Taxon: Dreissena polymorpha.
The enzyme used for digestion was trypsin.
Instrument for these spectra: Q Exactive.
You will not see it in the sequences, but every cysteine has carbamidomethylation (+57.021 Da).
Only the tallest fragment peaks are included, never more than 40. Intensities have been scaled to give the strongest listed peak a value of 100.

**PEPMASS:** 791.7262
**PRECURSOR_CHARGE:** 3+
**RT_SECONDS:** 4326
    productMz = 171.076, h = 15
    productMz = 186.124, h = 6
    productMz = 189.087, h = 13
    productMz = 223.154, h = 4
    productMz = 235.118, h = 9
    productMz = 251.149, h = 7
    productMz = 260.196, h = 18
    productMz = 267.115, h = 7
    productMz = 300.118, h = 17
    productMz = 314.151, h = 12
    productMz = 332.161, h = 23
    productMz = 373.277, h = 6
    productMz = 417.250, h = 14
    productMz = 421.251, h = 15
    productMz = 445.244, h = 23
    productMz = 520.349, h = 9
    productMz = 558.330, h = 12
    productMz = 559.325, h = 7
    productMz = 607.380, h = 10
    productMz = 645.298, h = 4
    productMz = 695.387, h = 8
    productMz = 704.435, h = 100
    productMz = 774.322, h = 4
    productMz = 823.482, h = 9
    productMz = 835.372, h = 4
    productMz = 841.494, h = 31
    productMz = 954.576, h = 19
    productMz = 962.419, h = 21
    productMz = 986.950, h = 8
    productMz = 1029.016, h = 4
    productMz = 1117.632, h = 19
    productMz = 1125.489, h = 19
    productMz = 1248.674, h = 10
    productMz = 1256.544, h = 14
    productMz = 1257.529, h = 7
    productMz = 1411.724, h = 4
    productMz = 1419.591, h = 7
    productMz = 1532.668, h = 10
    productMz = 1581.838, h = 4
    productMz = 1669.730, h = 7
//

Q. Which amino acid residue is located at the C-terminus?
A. That is lysine (K).

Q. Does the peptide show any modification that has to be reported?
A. No.

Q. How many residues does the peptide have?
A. The peptide has 20 residues.

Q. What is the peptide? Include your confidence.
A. STECGKEGLYMYLHPSFLLK
Conf.: 0.99

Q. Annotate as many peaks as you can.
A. 704.435 (y6); 841.494 (y7); 445.244 (internal PSFL); 332.161 (internal PSF); 962.419 (b9); 1125.489 (b10); 954.576 (y8); 1117.632 (y9); 260.196 (y2); 300.118 (b3-H2O); 421.251 (y7^2); 171.076 (b2-H2O); 1256.544 (b11); 189.087 (b2); 558.330 (internal PSFLL); 314.151 (internal PSF-H2O); 1532.668 (b13); 1248.674 (y10); 607.380 (y5); 235.118 (internal HP); 520.349 (y4); 823.482 (y7-H2O); 251.149 (internal LH); 1669.730 (b14); 1419.591 (b12); 559.325 (y9^2); 186.124 (internal GK); 373.277 (y3); 835.372 (b14^2); 1411.724 (y11); 1581.838 (y13); 223.154 (internal LH-CO)

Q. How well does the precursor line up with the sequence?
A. The calculated value is m/z 791.7254, and the resulting error is +1.0 ppm.